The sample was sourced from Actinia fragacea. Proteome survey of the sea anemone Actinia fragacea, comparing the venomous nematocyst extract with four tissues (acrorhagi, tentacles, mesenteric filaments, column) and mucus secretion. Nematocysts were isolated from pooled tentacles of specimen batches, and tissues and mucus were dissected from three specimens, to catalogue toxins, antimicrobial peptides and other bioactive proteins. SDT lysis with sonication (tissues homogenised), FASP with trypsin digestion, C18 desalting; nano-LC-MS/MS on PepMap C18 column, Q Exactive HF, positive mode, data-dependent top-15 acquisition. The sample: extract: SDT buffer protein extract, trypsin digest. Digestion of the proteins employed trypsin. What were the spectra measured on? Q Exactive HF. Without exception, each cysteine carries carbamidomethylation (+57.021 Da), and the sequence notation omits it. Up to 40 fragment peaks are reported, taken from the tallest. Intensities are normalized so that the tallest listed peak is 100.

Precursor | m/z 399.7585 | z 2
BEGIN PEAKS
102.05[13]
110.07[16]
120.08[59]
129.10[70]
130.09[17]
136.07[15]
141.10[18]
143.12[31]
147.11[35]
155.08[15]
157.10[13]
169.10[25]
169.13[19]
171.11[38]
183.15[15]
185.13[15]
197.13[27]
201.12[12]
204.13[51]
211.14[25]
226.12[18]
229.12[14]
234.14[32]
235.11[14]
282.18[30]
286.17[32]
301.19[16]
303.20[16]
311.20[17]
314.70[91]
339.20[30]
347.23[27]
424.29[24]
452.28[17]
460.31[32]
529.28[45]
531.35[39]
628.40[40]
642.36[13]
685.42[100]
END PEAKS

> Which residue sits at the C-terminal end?
Residue: lysine (K).

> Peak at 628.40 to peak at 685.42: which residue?
Difference 57.02, in line with glycine (G) (residue mass 57.02).

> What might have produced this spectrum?
* LGPALVTK (0.99)

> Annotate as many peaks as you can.
y7 685.42, y6(2+) 314.70, y1-18 129.10, y6 628.40, y5 531.35, b2 171.11, y1 147.11, y4 460.31, a2 143.12, internal PAL 282.18, b4 339.20, y3 347.23, internal PA 169.10, a5 424.29, internal GPA 226.12, internal PA-28 141.10, b5 452.28, a4 311.20, y1-17 130.09, internal GP 155.08, internal AL 185.13, internal VT 201.12

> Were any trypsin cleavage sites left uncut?
No missed sites.

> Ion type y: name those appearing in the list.
y1, y3, y4, y5, y6 and y7.

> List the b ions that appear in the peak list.
b2, b4 and b5.